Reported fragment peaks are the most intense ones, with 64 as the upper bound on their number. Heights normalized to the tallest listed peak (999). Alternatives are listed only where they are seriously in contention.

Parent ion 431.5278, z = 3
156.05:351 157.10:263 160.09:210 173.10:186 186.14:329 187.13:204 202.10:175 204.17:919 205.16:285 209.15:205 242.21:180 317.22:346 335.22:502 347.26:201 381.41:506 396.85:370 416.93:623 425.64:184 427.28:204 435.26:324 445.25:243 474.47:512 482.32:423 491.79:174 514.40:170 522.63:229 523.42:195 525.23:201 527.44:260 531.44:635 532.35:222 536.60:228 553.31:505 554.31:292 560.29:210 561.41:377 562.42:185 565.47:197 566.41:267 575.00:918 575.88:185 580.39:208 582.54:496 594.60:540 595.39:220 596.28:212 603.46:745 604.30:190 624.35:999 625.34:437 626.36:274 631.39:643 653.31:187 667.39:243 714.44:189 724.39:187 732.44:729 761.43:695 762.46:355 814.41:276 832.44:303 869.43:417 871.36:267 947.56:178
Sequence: SGSNDAHAAFMGK
Match confidence: 99%
Monoisotopic mass: 1291.5615 Da
Error: +0.0 ppm
Matched intensity: 46%
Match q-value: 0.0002
Residues the ladder does not order: G12-K13
Ion assignments:
156.05 351 n/a
157.10 263 n/a
160.09 210 n/a
173.10 186 n/a
186.14 329 y2-H2O
187.13 204 n/a
202.10 175 n/a
204.17 919 y2
205.16 285 n/a
209.15 205 n/a
242.21 180 n/a
317.22 346 y3-H2O
335.22 502 y3
347.26 201 n/a
381.41 506 y7++
396.85 370 n/a
416.93 623 y8++
425.64 184 precursor-H2O+++
427.28 204 n/a
435.26 324 n/a
445.25 243 n/a
474.47 512 y9++
482.32 423 y4
491.79 174 n/a
514.40 170 n/a
522.63 229 n/a
523.42 195 n/a
525.23 201 n/a
527.44 260 n/a
531.44 635 y10++
532.35 222 n/a
536.60 228 n/a
553.31 505 y5
554.31 292 n/a
560.29 210 n/a
561.41 377 n/a
562.42 185 n/a
565.47 197 n/a
566.41 267 n/a
575.00 918 y11++
575.88 185 n/a
580.39 208 n/a
582.54 496 n/a
594.60 540 n/a
595.39 220 n/a
596.28 212 n/a
603.46 745 y12++
604.30 190 n/a
624.35 999 y6
625.34 437 y6 isotope
626.36 274 n/a
631.39 643 n/a
653.31 187 n/a
667.39 243 n/a
714.44 189 n/a
724.39 187 n/a
732.44 729 n/a
761.43 695 y7
762.46 355 y7 isotope
814.41 276 n/a
832.44 303 y8
869.43 417 n/a
871.36 267 n/a
947.56 178 y9

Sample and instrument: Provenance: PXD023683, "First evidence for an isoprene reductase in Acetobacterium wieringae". Sample conditions: organism: enrichment culture (Acetobacterium wieringae and Comamonas sp.); material: cells; medium: H2/bicarbonate minimal medium; treatment: no isoprene; time: 10 days. The peptides result from digestion with trypsin. Recorded with HCD fragmentation (instrument: Orbitrap Fusion Lumos). Fragments were measured at unit resolution, so match them within 0.5 m/z.